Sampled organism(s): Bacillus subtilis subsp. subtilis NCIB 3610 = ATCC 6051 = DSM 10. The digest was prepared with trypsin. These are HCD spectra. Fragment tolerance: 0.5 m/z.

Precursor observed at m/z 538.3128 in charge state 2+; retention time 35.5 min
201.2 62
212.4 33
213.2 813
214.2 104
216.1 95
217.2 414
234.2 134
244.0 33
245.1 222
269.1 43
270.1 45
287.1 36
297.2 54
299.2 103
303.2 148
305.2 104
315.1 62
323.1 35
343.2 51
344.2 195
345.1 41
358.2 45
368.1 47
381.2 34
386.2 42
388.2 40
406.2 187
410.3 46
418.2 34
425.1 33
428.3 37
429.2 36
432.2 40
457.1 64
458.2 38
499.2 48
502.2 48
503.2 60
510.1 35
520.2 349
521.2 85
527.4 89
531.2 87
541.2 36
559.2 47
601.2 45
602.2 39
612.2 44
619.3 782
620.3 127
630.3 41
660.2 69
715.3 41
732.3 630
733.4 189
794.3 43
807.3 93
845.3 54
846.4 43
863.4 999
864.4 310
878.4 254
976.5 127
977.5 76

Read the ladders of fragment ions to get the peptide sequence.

Converting the precursor at m/z 538.3128 (2+) to neutral mass gives 1074.611 Da.

For the y series, read from the C-terminus and start from water plus a proton (19.018):
y2 234.2: +215.2 = possibly K/Q + S, or N + T
y3 305.2: +71.0 = A
y4 406.2: +101.0 = T
y5 520.2: +114.0 = N
y6 619.3: +99.1 = V
y7 732.3: +113.0 = L/I
y8 863.4: +131.1 = M
y9 976.5: +113.1 = L/I
The whole peptide (MH+) lies 99.1 above the last y ion, matching V

Reading the b ions from the N-terminus, with a proton (1.007) as the start:
b2 213.2: +212.2 = possibly D + P, or L/I + V
b3 344.2: +131.0 = M

Combined: VLMLVNTA[215.2]. These steps give only the mass of each gap. I and L are not distinguished.

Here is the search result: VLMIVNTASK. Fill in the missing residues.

215.2: SK, 215.127 by calculation
Whole peptide: calculated 1074.611 Da, measured 1074.611.

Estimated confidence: 99%
Peak assignments:
* 234.2 = y2
* 305.2 = y3
* 406.2 = y4
* 520.2 = y5
* 619.3 = y6
* 732.3 = y7
* 863.4 = y8
* 432.2 = y8^2
* 976.5 = y9
* 213.2 = b2
* 344.2 = b3
* 216.1 = y2-H2O
* 287.1 = y3-H2O
* 388.2 = y4-H2O
* 502.2 = y5-H2O
* 503.2 = y5-NH3
* 715.3 = y7-NH3
* 845.3 = y8-H2O
* 521.2 = y5 13C
* 620.3 = y6 13C
* 733.4 = y7 13C
* 864.4 = y8 13C
* 977.5 = y9 13C